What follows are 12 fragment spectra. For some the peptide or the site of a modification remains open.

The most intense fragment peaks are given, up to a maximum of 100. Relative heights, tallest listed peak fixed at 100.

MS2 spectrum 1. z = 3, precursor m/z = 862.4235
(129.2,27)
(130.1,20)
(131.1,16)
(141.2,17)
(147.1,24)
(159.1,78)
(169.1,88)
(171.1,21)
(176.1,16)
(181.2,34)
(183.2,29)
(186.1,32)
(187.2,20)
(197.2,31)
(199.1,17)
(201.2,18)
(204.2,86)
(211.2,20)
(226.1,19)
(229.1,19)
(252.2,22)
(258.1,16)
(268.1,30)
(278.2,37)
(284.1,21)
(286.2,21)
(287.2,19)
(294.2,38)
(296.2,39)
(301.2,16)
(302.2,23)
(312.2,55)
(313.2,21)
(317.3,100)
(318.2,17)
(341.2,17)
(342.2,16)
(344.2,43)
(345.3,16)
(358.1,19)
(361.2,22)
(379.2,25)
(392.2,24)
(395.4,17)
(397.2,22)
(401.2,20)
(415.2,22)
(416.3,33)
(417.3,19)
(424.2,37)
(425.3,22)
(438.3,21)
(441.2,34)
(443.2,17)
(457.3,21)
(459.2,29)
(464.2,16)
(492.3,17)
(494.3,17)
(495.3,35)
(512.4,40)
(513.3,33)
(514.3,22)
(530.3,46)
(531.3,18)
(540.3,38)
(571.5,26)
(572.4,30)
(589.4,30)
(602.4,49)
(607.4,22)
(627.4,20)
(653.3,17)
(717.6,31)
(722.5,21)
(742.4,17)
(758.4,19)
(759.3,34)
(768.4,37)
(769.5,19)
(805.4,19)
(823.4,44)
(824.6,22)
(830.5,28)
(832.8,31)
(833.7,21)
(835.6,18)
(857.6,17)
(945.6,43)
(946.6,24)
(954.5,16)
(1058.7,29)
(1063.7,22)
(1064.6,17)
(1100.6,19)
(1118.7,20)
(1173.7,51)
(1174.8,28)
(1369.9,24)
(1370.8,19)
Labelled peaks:
* 129.2 = y1-H2O
* 141.2 = b2-H2O
* 147.1 = y1
* 186.1 = y2-H2O
* 204.2 = y2
* 317.3 = y3
* 344.2 = b4
* 416.3 = y4
* 441.2 = b5-H2O
* 459.2 = b5
* 530.3 = b6
* 531.3 = b6 isotope
* 602.4 = y5
* 627.4 = b7
* 717.6 = y6
* 823.4 = b9-H3PO4
* 824.6 = b9-H3PO4 isotope
* 830.5 = y7
* 832.8 = y15++
* 945.6 = y8
* 946.6 = y8 isotope
* 1058.7 = y9
* 1173.7 = y10
* 1174.8 = y10 isotope
* 1369.9 = y12
* 1370.8 = y12 isotope
Proposed peptide: TGQGDAPLT[+79.9663]PPTPVDLDLDWVLGK
Certainty: weak, 60%
Also possible: TGQGDAPLTPPT[+79.9663]PVDLDLDWVLGK, weak, 40%
Too few site-determining ions to place the modification firmly.
Taxon: Mus musculus

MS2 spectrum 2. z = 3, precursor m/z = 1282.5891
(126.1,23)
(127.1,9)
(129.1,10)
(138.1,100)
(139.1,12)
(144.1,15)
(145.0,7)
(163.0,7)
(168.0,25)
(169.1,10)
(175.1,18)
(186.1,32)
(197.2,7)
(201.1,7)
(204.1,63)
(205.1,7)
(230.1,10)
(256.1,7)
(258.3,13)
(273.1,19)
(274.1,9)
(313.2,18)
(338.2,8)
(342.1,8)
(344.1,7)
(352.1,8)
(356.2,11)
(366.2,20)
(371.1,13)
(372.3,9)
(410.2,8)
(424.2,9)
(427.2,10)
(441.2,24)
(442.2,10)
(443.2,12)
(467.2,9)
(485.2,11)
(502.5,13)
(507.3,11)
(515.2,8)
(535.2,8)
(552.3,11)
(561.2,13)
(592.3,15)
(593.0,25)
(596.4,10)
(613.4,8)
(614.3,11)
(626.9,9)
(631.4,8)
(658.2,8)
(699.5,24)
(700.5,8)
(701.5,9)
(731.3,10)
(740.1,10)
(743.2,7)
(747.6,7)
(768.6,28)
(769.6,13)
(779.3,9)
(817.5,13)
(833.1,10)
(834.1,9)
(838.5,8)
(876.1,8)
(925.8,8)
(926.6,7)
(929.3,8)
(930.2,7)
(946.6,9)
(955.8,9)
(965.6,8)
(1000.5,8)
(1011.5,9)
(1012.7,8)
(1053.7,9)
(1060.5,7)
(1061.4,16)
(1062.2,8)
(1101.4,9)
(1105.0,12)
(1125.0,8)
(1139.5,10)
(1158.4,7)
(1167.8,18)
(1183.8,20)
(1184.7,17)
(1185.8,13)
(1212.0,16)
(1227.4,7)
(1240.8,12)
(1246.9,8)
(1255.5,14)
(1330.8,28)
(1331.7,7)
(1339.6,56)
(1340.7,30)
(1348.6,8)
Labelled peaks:
* 175.1 = y1
* 186.1 = b2
* 256.1 = b3-NH3
* 258.3 = y5++
* 273.1 = b3
* 356.2 = b4-H2O
* 613.4 = b6-H2O
* 614.3 = b6-NH3
* 631.4 = b6
* 699.5 = y7
* 700.5 = y7 isotope
* 768.6 = y16-H3PO4++
* 817.5 = y16++
* 838.5 = y8-NH3
* 1060.5 = y22-H3PO4++
* 1061.4 = y21++
* 1158.4 = y35+++
* 1183.8 = y12
* 1184.7 = y12 isotope
* 1339.6 = y28++
Proposed peptide: ANSTQEPSQQPASSGASPLSASEGPES[+79.9663]PGSSRPSVAGLR
Certainty: strong, 95%
Modified residues: phosphorylation on S27; Molecular formula: C153H250N49O65P; Monoisotopic mass: 3844.7501 Da; Taxon: Mus musculus

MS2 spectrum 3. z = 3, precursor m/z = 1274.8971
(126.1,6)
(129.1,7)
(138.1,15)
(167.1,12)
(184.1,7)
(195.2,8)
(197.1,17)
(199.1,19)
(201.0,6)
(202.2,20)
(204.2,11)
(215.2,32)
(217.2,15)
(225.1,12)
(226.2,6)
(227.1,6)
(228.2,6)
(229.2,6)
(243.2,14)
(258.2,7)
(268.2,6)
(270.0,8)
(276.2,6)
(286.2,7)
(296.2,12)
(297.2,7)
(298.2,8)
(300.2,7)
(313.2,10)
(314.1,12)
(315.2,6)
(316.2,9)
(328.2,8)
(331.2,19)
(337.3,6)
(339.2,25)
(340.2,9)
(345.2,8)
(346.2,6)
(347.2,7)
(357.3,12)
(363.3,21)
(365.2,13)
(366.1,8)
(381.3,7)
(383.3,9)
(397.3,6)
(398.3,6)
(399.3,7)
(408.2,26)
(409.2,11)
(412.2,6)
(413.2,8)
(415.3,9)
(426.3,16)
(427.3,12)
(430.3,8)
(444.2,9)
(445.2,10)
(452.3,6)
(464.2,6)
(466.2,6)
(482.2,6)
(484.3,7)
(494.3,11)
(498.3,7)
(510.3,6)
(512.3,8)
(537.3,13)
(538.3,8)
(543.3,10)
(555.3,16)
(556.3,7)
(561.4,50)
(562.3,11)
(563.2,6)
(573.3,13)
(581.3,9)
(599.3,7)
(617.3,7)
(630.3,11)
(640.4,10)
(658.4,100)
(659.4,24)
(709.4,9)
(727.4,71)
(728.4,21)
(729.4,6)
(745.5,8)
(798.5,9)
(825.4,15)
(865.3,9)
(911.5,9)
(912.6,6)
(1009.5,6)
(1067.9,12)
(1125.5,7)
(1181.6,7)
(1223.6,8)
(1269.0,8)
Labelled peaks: nothing assigned
Proposed peptide: no peptide assigned

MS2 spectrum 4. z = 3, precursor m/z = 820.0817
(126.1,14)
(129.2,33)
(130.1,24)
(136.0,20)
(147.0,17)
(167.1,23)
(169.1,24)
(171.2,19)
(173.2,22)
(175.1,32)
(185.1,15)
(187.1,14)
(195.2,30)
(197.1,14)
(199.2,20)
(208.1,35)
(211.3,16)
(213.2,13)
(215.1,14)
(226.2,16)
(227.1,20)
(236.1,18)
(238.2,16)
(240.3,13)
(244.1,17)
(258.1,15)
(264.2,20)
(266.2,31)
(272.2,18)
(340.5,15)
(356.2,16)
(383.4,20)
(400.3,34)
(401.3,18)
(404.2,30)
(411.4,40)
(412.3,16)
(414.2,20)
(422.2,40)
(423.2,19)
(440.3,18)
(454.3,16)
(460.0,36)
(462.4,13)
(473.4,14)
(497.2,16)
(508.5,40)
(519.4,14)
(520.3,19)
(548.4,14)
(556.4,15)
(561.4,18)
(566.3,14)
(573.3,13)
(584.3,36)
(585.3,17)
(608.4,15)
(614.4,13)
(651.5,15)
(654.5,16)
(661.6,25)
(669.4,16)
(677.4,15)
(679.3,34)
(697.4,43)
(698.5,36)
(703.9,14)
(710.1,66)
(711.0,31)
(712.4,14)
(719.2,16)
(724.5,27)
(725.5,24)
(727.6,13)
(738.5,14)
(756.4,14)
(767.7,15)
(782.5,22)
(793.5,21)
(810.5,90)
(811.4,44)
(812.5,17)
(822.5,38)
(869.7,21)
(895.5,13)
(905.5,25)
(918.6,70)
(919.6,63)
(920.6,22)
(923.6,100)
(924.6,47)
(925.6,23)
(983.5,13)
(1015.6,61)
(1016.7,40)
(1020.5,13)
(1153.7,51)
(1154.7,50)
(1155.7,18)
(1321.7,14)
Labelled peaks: nothing assigned
Proposed peptide: no peptide assigned

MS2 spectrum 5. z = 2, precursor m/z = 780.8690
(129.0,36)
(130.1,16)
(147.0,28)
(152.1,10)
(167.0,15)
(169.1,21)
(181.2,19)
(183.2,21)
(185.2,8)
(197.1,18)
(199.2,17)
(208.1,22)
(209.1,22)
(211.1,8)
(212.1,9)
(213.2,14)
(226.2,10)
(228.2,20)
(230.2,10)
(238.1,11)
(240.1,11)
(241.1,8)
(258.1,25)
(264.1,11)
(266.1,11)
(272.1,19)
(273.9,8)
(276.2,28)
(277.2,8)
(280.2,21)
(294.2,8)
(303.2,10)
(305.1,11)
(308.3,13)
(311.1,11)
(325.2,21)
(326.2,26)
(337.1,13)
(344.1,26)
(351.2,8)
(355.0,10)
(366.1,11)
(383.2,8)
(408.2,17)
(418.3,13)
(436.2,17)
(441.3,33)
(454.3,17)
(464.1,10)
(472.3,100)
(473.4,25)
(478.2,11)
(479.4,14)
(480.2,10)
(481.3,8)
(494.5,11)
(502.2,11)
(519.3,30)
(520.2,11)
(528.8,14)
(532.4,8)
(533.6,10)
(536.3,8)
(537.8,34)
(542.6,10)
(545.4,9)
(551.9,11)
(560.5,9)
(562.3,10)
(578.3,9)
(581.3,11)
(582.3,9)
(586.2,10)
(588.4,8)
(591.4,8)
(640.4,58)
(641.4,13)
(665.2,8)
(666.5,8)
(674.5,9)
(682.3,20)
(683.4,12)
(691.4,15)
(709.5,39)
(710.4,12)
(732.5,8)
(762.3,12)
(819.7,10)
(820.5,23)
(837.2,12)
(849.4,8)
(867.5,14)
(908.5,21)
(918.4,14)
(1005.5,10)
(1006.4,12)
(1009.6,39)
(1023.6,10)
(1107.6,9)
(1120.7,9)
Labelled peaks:
* 129.0 = y1-H2O
* 147.0 = y1
* 199.2 = a2
* 209.1 = b2-H2O
* 258.1 = y2-H2O
* 276.2 = y2
* 326.2 = b3
* 436.2 = b4-H2O
* 454.3 = b4 or y4-H2O
* 472.3 = y4
* 473.4 = y4 isotope
* 640.4 = y6
* 641.4 = y6 isotope
* 709.5 = y7-H3PO4
* 710.4 = y7-H3PO4 isotope
* 908.5 = y9-H3PO4
* 918.4 = y8-NH3
* 1006.4 = y9
* 1009.6 = y10-H3PO4
* 1107.6 = y10
Proposed peptide: EPVQTAQS[+79.9663]PAPVEK
Certainty: very strong, 99%
Modified residues: phosphorylation on S8; Molecular formula: C64H106N17O26P; Monoisotopic mass: 1559.7233 Da; Taxon: Mus musculus

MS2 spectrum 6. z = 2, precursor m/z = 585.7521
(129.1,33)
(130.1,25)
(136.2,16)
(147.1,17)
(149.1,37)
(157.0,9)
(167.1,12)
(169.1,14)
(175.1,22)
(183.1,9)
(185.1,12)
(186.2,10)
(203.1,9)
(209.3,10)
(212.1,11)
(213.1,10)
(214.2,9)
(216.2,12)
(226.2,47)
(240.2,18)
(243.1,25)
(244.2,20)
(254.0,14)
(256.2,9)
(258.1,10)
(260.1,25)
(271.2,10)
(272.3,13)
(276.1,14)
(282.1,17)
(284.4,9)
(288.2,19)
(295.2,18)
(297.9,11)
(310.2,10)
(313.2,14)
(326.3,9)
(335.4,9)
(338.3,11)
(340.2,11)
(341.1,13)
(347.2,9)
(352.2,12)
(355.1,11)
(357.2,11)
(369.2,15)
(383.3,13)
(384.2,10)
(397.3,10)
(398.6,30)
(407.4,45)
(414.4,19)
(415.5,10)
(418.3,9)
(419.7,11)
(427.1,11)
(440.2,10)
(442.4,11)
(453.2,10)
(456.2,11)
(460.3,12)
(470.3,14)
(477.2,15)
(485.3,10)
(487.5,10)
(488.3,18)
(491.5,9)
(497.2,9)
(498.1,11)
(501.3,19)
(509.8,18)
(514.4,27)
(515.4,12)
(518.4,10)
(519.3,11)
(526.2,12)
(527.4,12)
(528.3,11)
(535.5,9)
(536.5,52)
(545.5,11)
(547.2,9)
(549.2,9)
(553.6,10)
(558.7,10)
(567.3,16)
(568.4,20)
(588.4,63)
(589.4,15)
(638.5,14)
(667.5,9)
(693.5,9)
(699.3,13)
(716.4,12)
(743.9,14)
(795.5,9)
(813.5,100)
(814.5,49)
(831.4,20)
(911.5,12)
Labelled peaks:
* 175.1 = y1
* 243.1 = b2-NH3
* 260.1 = b2
* 288.2 = y2
* 340.2 = b3-NH3
* 357.2 = b3
* 407.4 = y8-H3PO4++
* 485.3 = b4
* 519.3 = y5
* 536.5 = prec-H3PO4++
* 588.4 = y6-H3PO4
* 589.4 = y6-H3PO4 isotope
* 716.4 = y7-H3PO4
* 813.5 = y8-H3PO4
* 911.5 = y8
Proposed peptide: MQPQS[+79.9663]SGSLR
Certainty: weak, 45%
Also possible: MQPQSS[+79.9663]GSLR, very weak, 25%; MQPQSSGS[+79.9663]LR, very weak, 25%
Too few site-determining ions to place the modification firmly.
Taxon: Mus musculus

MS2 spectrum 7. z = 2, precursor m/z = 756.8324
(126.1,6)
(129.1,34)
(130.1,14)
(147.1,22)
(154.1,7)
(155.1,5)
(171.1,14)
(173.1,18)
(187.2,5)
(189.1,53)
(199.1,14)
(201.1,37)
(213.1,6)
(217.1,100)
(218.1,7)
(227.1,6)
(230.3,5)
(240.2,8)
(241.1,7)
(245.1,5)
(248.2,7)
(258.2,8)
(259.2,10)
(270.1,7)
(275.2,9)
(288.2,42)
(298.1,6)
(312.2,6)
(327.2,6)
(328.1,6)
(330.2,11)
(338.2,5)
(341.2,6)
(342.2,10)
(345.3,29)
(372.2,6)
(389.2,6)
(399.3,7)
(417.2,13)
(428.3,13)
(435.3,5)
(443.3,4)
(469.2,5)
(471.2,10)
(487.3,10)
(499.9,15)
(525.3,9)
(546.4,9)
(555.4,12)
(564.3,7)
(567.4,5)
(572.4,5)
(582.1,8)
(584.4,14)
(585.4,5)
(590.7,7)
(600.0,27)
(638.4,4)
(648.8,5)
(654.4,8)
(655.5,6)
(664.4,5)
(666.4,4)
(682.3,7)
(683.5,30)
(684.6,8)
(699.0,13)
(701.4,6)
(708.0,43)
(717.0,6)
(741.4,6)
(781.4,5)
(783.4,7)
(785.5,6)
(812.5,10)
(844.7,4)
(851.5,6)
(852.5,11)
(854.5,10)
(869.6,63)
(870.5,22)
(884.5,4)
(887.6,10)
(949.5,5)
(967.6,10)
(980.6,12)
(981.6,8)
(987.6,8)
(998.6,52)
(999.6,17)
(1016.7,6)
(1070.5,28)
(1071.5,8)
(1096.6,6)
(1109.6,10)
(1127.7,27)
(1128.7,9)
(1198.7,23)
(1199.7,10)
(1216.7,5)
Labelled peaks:
* 129.1 = y1-H2O
* 147.1 = y1
* 189.1 = a2
* 199.1 = b2-H2O
* 217.1 = b2
* 230.3 = y2-H2O
* 248.2 = y2
* 270.1 = b3-H2O
* 288.2 = b3
* 327.2 = y3-H2O
* 328.1 = y3-NH3
* 342.2 = y6-H3PO4++
* 345.3 = y3
* 389.2 = a4
* 399.3 = b4-H2O
* 417.2 = b4
* 428.3 = y4-H3PO4
* 435.3 = y8-H3PO4++
* 499.9 = y9-H3PO4++
* 546.4 = b5
* 564.3 = y10-H3PO4++
* 584.4 = y5-H3PO4 or b11-H3PO4++
* 600.0 = y11-H3PO4++
* 648.8 = y11++
* 682.3 = y5
* 683.5 = y6-H3PO4
* 684.6 = y6-H3PO4 isotope
* 708.0 = prec-H3PO4++
* 781.4 = y6
* 812.5 = y7-H3PO4
* 869.6 = y8-H3PO4
* 870.5 = y8-H3PO4 isotope
* 949.5 = y8-H2O
* 987.6 = b9
* 998.6 = y9-H3PO4
* 999.6 = y9-H3PO4 isotope
* 1070.5 = b10-H3PO4
* 1071.5 = b10-H3PO4 isotope
* 1096.6 = y9
* 1127.7 = y10-H3PO4
* 1128.7 = y10-H3PO4 isotope
* 1198.7 = y11-H3PO4
* 1199.7 = y11-H3PO4 isotope
Proposed peptide: SEAEEGEVRT[+79.9663]PTK
Certainty: very strong, 98%
Modified residues: phosphorylation on T10; Molecular formula: C58H98N17O28P; Monoisotopic mass: 1511.6505 Da; Taxon: Mus musculus

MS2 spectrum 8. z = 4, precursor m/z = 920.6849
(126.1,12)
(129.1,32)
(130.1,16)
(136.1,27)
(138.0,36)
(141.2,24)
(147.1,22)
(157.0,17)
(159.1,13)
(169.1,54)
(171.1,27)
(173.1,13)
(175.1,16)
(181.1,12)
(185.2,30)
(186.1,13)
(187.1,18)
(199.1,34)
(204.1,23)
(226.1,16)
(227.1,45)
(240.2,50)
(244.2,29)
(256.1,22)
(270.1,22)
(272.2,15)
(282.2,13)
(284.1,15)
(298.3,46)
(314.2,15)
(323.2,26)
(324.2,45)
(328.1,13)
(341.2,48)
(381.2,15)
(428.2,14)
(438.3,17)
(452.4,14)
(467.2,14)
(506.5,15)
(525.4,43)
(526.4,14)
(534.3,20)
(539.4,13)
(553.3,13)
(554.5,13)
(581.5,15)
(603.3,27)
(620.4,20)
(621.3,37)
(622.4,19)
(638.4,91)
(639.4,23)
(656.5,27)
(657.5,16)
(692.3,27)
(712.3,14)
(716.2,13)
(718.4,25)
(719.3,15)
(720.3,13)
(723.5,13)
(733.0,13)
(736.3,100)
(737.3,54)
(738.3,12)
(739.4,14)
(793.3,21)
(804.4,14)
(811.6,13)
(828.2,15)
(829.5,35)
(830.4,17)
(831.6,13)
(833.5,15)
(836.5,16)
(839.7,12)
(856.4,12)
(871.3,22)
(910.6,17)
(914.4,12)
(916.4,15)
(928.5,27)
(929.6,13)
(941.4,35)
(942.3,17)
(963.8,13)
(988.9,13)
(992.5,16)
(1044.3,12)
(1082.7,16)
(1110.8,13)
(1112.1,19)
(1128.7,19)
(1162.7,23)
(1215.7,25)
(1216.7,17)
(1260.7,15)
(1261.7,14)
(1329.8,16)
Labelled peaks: nothing assigned
Proposed peptide: none found

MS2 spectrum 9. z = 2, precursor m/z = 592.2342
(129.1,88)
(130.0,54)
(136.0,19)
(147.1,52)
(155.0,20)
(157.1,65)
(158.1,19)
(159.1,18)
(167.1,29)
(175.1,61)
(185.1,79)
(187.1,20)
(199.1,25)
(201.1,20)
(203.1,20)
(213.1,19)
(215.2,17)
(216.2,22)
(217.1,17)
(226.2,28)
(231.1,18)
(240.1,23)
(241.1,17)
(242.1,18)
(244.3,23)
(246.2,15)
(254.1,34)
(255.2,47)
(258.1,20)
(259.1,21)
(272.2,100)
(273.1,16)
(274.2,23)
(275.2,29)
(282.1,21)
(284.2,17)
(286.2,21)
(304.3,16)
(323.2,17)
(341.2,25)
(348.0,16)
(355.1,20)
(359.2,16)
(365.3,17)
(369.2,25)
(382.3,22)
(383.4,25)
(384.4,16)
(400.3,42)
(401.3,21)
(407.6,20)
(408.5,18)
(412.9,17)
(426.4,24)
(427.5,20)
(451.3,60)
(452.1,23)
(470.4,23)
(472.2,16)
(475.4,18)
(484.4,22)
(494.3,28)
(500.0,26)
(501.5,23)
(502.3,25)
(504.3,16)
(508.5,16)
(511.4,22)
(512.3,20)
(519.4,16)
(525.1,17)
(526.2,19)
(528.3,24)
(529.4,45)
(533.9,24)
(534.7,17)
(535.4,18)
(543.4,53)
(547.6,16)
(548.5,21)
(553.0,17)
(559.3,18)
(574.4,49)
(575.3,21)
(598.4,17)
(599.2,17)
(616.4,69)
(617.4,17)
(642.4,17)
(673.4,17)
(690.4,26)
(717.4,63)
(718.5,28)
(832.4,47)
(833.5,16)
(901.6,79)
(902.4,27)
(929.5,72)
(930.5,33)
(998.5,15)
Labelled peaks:
* 157.1 = a2 or y1-H2O
* 167.1 = b2-H2O
* 175.1 = y1
* 185.1 = b2
* 254.1 = b3-H3PO4
* 255.2 = y2-NH3
* 272.2 = y2
* 359.2 = y6++
* 369.2 = b4-H3PO4
* 382.3 = y3-H2O
* 400.3 = y3
* 451.3 = y8-H3PO4++
* 529.4 = y4
* 543.4 = prec-H3PO4++
* 598.4 = y5-H2O
* 616.4 = y5
* 617.4 = y5 isotope
* 717.4 = y6
* 718.5 = y6 isotope
* 832.4 = y7
* 833.5 = y7 isotope
* 901.6 = y8-H3PO4
* 902.4 = y8-H3PO4 isotope
* 998.5 = y9-H3PO4
Proposed peptide: SPS[+79.9663]DTSEQPR
Certainty: strong, 95%
Modified residues: phosphorylation on S3; Molecular formula: C43H71N14O23P; Monoisotopic mass: 1182.4554 Da; Taxon: Mus musculus

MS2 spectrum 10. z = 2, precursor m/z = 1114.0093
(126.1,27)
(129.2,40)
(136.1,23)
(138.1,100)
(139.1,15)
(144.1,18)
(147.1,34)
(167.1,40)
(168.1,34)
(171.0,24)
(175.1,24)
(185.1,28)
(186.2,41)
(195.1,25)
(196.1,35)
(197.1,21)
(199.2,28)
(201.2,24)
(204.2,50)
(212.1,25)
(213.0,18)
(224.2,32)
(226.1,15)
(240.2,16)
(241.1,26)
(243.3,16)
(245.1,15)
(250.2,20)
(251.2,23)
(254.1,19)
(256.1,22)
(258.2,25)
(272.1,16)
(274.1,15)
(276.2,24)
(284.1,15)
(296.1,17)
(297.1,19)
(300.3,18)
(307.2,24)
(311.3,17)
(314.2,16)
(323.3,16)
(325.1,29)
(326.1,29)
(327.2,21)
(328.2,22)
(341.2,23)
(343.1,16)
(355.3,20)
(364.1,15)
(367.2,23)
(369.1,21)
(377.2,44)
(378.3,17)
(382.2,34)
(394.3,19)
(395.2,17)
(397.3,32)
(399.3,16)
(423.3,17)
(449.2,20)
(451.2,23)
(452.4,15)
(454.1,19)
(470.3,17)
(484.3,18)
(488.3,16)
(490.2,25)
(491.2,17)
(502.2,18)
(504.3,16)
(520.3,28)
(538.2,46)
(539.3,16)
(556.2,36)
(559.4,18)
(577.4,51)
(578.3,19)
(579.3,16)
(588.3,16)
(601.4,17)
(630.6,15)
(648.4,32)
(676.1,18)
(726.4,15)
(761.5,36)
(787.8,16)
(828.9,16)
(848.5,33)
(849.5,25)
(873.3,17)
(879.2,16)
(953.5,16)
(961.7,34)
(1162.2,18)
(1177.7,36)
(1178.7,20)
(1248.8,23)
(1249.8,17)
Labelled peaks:
* 129.2 = y1-H2O
* 147.1 = y1
* 224.2 = b3-H2O
* 258.2 = y2-H2O
* 276.2 = y2
* 325.1 = b4-H2O
* 343.1 = b4
* 377.2 = y3
* 382.2 = b5-H2O
* 490.2 = y4
* 556.2 = b7-H3PO4
* 559.4 = y5-H2O
* 577.4 = y5
* 578.3 = y5 isotope
* 648.4 = y6
* 761.5 = y7
* 848.5 = y8
* 961.7 = y9
* 1177.7 = y11
* 1178.7 = y11 isotope
* 1248.8 = y12
* 1249.8 = y12 isotope
Proposed peptide: GSPTGSS[+79.9663]PNNASELSLASLTEK
Certainty: moderate, 70%
Also possible: GSPTGS[+79.9663]SPNNASELSLASLTEK, very weak, 15%; GS[+79.9663]PTGSSPNNASELSLASLTEK, very weak, 5%
Too few site-determining ions to place the modification firmly.
Taxon: Mus musculus

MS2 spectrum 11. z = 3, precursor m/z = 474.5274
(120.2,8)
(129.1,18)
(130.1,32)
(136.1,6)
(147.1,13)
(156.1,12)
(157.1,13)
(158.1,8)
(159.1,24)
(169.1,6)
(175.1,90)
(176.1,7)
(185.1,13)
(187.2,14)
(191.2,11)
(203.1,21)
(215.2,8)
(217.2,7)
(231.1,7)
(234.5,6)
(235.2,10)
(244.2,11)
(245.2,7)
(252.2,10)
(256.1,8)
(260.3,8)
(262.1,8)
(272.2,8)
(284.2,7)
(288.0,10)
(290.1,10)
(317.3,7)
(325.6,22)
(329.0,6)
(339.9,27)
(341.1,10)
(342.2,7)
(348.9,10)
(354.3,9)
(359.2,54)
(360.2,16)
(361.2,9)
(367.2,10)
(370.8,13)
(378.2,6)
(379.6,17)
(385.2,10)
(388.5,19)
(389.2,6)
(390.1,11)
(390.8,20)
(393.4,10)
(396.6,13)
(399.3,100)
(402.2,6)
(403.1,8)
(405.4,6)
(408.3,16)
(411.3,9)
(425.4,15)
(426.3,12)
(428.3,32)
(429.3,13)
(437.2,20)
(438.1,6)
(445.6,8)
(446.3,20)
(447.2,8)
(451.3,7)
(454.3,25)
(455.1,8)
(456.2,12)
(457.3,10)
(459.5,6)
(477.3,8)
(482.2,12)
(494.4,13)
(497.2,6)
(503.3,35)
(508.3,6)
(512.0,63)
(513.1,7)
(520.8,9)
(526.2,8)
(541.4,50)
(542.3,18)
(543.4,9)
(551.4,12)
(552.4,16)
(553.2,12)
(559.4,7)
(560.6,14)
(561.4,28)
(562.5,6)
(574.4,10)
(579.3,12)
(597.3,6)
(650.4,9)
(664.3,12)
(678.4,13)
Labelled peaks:
* 175.1 = y1
* 203.1 = b2
* 262.1 = y2
* 284.2 = b3-H2O
* 359.2 = y3
* 360.2 = y3 isotope
* 428.3 = y4-H3PO4
* 445.6 = y7++
* 503.3 = y8++
* 512.0 = y9-H3PO4++
* 526.2 = y4
* 541.4 = y5-H3PO4
* 542.3 = y5-H3PO4 isotope
Proposed peptide: DSVDDNHLS[+79.9663]PSR
Certainty: very strong, 99%
Modified residues: phosphorylation on S9; Molecular formula: C53H85N18O26P; Monoisotopic mass: 1420.5620 Da; Taxon: Mus musculus

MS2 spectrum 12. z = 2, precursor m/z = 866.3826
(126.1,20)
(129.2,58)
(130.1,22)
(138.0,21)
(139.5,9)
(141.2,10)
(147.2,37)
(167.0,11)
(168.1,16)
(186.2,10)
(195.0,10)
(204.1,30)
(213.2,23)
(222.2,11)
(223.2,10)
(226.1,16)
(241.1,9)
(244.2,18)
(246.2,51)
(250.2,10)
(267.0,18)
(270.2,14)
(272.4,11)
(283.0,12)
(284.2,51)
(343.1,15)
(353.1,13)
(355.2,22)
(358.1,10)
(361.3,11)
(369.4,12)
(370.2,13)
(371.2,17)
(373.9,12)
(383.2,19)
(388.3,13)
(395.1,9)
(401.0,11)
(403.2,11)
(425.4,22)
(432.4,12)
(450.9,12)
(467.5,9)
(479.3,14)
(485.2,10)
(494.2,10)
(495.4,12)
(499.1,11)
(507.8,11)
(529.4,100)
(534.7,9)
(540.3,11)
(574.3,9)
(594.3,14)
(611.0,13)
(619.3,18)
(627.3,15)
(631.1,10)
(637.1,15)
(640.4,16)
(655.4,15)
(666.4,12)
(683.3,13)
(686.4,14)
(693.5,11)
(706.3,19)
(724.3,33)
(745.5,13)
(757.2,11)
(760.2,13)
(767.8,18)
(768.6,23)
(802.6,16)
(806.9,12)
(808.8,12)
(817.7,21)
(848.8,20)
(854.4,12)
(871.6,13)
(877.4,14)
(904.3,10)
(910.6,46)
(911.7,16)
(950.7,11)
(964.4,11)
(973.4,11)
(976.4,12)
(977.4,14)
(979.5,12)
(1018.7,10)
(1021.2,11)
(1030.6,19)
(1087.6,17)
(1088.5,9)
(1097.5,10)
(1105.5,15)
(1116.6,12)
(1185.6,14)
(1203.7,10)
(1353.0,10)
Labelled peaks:
* 129.2 = y1-H2O
* 147.2 = y1
* 213.2 = b2-H2O
* 246.2 = y2
* 270.2 = b3-H2O
* 361.3 = y3
* 371.2 = b4-H2O
* 432.4 = y4
* 529.4 = y5
* 627.3 = a6
* 640.4 = y6-NH3
* 655.4 = b6
* 724.3 = b7-H3PO4
* 817.7 = prec-H3PO4++
* 910.6 = y9
* 911.7 = y9 isotope
* 976.4 = b9
* 977.4 = b10-H3PO4
* 979.5 = y10-H3PO4
* 1105.5 = b11-H3PO4
* 1116.6 = y11-H3PO4
* 1185.6 = b11-H2O
* 1203.7 = b11
Proposed peptide: ETGTEHS[+79.9663]PGVQPADVK
Certainty: strong, 90%
Also possible: ETGT[+79.9663]EHSPGVQPADVK, very weak, 5%
Too few site-determining ions to place the modification firmly.
Modified residues: phosphorylation on S7; Molecular formula: C69H111N20O30P; Monoisotopic mass: 1730.7513 Da; Taxon: Mus musculus

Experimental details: Source organism: Mus musculus. For these measurements the instrument was Orbitrap Fusion Lumos. MS2 resolution: low (0.5 m/z tolerance).